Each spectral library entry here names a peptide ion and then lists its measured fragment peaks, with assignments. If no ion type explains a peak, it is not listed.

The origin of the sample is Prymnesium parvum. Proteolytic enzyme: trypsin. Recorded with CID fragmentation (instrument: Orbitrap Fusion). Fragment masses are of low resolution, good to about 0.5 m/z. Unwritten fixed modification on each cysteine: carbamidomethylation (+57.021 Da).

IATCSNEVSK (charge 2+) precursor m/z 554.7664
217.2 <8> y2-NH3
234.1 <6> y2
333.2 <4> y3
446.3 <4> b4
462.2 <4> y4
462.7 <29> y8²⁺
545.8 <100> parent-H2O²⁺
663.2 <4> y6
823.4 <9> y7
924.4 <21> y8
Probability correct: 0.99

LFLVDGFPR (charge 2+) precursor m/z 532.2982
175.1 <3> y1
233.2 <36> a2
244.1 <20> b2-NH3
261.1 <46> b2
272.2 <13> y2
374.2 <33> b3
473.3 <30> b4
476.3 <15> y4
523.1 <15> parent-H2O²⁺
588.4 <8> b5
591.4 <61> y5
690.4 <41> y6
792.3 <8> b7
803.5 <100> y7
Probability correct: 0.99